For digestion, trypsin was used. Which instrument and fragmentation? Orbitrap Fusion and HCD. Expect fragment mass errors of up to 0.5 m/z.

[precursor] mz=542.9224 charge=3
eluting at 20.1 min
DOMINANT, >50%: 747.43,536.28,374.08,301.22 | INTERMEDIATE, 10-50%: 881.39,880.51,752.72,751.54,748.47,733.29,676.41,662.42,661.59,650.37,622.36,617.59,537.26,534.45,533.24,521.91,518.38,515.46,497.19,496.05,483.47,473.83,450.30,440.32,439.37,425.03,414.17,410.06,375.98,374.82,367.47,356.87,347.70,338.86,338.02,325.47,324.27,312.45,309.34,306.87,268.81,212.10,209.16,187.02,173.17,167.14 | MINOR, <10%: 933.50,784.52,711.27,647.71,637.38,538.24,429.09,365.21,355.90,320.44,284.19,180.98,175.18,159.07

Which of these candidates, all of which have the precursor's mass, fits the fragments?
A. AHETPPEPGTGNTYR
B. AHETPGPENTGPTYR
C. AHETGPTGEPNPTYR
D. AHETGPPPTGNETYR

Answer: C
Totals of matched b and y ions: 9 for A, 9 for B, 17 for C and 6 for D.

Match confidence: almost certain, 99%
Matched peaks: y1+ (175.18), b2+ (209.16), b3+ or y2+ (338.02), b7++ (347.70), y6++ (374.08), y4+ (536.28), y4+ isotope (537.26), y5+ (650.37), y6+ (747.43), y6+ isotope (748.47), b9+ (880.51), y8+ (933.50)